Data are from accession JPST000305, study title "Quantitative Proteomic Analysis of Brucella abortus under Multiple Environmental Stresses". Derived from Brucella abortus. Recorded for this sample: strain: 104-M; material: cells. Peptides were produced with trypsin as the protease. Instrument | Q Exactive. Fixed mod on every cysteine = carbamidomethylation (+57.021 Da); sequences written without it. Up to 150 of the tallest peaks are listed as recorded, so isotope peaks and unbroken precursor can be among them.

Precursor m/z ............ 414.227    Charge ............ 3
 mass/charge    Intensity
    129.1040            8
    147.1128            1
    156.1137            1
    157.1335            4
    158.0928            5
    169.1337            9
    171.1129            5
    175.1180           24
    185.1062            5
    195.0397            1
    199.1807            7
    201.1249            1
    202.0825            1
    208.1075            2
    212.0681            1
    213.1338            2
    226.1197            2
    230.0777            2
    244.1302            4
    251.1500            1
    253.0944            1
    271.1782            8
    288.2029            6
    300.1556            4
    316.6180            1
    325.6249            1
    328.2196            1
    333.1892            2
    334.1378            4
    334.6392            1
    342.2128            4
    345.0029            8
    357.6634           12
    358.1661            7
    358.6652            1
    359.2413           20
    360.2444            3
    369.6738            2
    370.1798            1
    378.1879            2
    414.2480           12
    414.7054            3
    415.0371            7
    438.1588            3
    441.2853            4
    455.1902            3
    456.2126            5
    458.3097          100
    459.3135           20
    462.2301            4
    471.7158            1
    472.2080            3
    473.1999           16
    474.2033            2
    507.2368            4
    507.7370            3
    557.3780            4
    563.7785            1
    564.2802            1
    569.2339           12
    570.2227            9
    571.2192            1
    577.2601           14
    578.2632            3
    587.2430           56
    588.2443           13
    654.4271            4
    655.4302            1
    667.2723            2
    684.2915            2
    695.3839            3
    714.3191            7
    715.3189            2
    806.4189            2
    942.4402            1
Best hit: DNDKNPVVALR
Certainty: 98%
Matched intensity: 65%
Protein match: DNA-directed RNA polymerase subunit omega (rpoZ, Q57E91)
Organism: Brucella abortus
Residues the ladder does not order: D1-N2, D3-K4
Explained peaks:
* 158.0928 = y1-NH3
* 171.1129 = internal VA
* 175.1180 = y1
* 202.0825 = a2
* 212.0681 = b2-H2O
* 230.0777 = b2
* 244.1302 = internal DK
* 271.1782 = y2-NH3
* 288.2029 = y2
* 334.1378 = b6-NH3^2
* 334.6392 = b6-NH3^2 M+1
* 342.2128 = y3-NH3
* 359.2413 = y3
* 360.2444 = y3 M+1
* 441.2853 = y4-NH3
* 455.1902 = b4-H2O
* 458.3097 = y4
* 459.3135 = y4 M+1
* 473.1999 = b4
* 474.2033 = b4 M+1
* 557.3780 = y5
* 569.2339 = b5-H2O
* 587.2430 = b5
* 588.2443 = b5 M+1
* 654.4271 = y6
* 655.4302 = y6 M+1
* 667.2723 = b6-NH3
* 684.2915 = b6
Probably co-isolated: ILADLHDETGR/3 at m/z 413.88, with y3 333.1892, y4 462.2301, y5 577.2601, y6 714.3191